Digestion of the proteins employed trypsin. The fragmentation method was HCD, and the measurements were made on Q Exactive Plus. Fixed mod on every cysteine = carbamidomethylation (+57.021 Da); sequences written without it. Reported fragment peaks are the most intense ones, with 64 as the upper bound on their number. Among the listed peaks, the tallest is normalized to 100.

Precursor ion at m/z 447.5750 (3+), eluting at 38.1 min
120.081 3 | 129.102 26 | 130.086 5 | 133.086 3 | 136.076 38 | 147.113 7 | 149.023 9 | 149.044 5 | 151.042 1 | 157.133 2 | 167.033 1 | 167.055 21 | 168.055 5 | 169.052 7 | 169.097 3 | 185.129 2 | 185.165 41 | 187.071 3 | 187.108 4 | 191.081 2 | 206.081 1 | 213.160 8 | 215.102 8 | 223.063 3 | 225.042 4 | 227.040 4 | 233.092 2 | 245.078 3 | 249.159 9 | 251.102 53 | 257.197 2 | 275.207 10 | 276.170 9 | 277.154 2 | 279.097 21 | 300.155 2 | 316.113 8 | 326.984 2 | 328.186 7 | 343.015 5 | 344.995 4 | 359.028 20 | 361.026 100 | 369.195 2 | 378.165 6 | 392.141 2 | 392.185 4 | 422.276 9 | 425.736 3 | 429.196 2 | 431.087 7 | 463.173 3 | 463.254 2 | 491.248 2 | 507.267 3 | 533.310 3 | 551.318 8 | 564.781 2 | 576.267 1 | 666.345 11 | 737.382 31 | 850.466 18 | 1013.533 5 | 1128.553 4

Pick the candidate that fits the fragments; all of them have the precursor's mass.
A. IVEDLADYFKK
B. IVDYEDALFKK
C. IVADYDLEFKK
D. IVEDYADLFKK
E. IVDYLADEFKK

The answer is E. Looking at matched b and y ions, we get 6 for A, 12 for B, 7 for C, 6 for D and 16 for E.

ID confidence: 0.99
Fragment ions:
m/z 120.081: imm F
m/z 129.102: y1-H2O
m/z 130.086: y1-NH3
m/z 136.076: imm Y
m/z 147.113: y1
m/z 185.165: a2
m/z 213.160: b2
m/z 257.197: y2-H2O
m/z 275.207: y2
m/z 300.155: internal-LAD
m/z 316.113: internal-ADE
m/z 328.186: b3
m/z 369.195: y6(2+)
m/z 378.165: internal-VDY
m/z 392.141: internal-DEF
m/z 422.276: y3
m/z 425.736: y7(2+)
m/z 429.196: internal-LADE
m/z 463.254: a4
m/z 491.248: b4
m/z 507.267: y8(2+)
m/z 533.310: y4-H2O
m/z 551.318: y4
m/z 564.781: y9(2+)
m/z 666.345: y5
m/z 737.382: y6
m/z 850.466: y7
m/z 1013.533: y8
m/z 1128.553: y9